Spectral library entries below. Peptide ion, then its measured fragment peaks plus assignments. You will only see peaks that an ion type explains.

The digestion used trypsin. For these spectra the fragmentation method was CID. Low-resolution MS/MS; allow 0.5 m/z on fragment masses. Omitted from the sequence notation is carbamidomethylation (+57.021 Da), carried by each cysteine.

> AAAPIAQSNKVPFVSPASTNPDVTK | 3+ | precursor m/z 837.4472
431.3 6 y8++
515.4 32 y10++
558.7 13 y11++
559.3 17 y5
648.5 15 b13++
673.4 9 y6
698.1 41 b14++
861.3 18 y8
862.4 6 y8 isotope
869.2 9 b18++
919.7 9 b19++
932.4 12 y9
967.5 8 b20-H2O++
976.7 10 b20++
1008.8 6 y19++
1029.5 100 y10
1030.5 39 y10 isotope
1044.2 9 y20++
1051.6 64 b11
1052.6 29 b11 isotope
1116.5 50 y11
1117.5 26 y11 isotope
1132.3 28 b23++
1149.3 10 y22++
1215.7 12 y12
1394.7 9 b14
1459.7 13 y14
1460.6 7 y14 isotope
1481.8 9 b15
Assignment confidence: confident, 99%

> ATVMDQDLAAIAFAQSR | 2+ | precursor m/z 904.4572
390.3 9 y3
461.3 19 y4
608.3 44 y5
609.4 9 y5 isotope
679.4 100 y6
680.4 17 y6 isotope
761.4 6 b7
774.5 4 y7-H2O
927.5 17 b9-H2O
934.6 37 y9
935.6 8 y9 isotope
945.6 9 b9
998.4 25 b10-H2O
1016.5 15 b10
1017.5 5 b10 isotope
1047.7 13 y10
1111.5 31 b11-H2O
1112.6 9 b11-H2O isotope
1129.6 23 b11
1130.6 9 b11 isotope
1162.6 17 y11
1163.5 7 y11 isotope
1182.7 10 b12-H2O
1200.5 18 b12
1201.6 6 b12 isotope
1290.7 6 y12
1329.7 8 b13-H2O
1347.6 9 b13
1405.7 8 y13
1418.7 6 b14
Assignment confidence: confident, 99%

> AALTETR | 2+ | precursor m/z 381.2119
115.1 4 a2
143.1 16 b2
175.1 2 y1
256.2 14 b3
301.2 69 y5-H2O++
405.3 37 y3
468.2 4 b5-H2O
486.3 3 b5
488.2 2 y4-H2O
506.2 100 y4
507.2 5 y4 isotope
601.3 21 y5-H2O
619.3 84 y5
620.2 10 y5 isotope
672.4 2 y6-H2O
690.4 3 y6
Assignment confidence: confident, 99%